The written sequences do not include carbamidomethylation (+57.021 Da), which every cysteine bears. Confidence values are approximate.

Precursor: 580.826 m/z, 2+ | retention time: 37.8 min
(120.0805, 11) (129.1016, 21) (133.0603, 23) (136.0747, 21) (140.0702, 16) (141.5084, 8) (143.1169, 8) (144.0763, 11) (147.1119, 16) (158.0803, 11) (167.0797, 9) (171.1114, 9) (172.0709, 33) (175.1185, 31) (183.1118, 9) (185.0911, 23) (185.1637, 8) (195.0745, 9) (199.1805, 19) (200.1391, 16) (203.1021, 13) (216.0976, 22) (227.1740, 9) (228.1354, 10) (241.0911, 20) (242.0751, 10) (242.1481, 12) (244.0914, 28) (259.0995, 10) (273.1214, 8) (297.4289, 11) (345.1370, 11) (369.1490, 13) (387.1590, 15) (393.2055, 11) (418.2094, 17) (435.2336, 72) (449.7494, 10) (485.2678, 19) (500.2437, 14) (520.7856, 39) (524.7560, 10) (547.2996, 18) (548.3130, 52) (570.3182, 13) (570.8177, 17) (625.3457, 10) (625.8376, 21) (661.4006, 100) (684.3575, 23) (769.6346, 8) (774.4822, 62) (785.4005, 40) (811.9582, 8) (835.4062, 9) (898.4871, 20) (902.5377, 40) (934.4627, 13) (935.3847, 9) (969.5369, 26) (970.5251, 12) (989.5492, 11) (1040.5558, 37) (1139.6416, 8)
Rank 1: NGSQIIIPYR - 99%
Modifications: none | Molecular formula: C52H85N15O15 | Calculated monoisotopic mass: 1159.6350 Da | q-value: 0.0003 | Species: Caenorhabditis elegans | Order not fixed by the main ion series: N1-G2, P8-Y9
Annotation: 175.1185 [y1], 435.2336 [y3], 548.3130 [y4], 661.4006 [y5], 774.4822 [y6], 902.5377 [y7], 172.0709 [b2], 259.0995 [b3], 387.1590 [b4], 500.2437 [b5], 418.2094 [y3-NH3], 241.0911 [b3-H2O], 242.0751 [b3-NH3], 369.1490 [b4-H2O], 144.0763 [a2], 199.1805 [internal-II-CO], 216.0976 [internal-SQ], 227.1740 [internal-II], 242.1481 [internal-QI], 136.0747 [imm(Y)]

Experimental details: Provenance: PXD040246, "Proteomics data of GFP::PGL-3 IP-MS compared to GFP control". Sample species: Caenorhabditis elegans. Experimental condition: material: embryos; treatment: heat stress (26 °C); extract: GFP-Trap immunoprecipitation. Proteins were subjected to digestion with trypsin. Fragmentation was carried out by HCD, with Orbitrap Exploris 480 as the instrument.